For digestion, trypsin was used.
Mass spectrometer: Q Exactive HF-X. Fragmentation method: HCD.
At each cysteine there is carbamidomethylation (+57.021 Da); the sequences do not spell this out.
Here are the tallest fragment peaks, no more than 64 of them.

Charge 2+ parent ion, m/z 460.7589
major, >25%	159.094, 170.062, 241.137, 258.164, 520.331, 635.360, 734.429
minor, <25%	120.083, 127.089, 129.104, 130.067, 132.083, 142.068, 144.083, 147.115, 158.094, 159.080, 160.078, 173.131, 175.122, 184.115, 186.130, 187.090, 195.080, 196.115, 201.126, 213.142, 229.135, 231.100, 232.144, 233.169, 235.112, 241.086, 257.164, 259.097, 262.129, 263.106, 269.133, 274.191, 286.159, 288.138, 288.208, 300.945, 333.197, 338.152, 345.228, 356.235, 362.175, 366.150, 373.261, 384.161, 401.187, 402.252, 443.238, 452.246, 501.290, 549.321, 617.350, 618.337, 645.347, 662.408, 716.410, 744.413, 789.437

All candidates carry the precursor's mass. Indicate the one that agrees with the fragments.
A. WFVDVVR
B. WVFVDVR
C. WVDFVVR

WVDFVVR, listed as C. In terms of matched b and y ions, the counts are 4 for A, 5 for B and 8 for C.

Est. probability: 99%
Peak annotations: 175.122 is y1 | 274.191 is y2 | 373.261 is y3 | 520.331 is y4 | 635.360 is y5 | 734.429 is y6 | 286.159 is b2 | 401.187 is b3 | 158.094 is y1-17 | 257.164 is y2-17 | 356.235 is y3-17 | 617.350 is y5-18 | 618.337 is y5-17 | 258.164 is a2 | 452.246 is prec-17^2 | 235.112 is internal-DF-28 | 263.106 is internal-DF | 362.175 is internal-VDF | 120.083 is Imm-F | 159.094 is Imm-W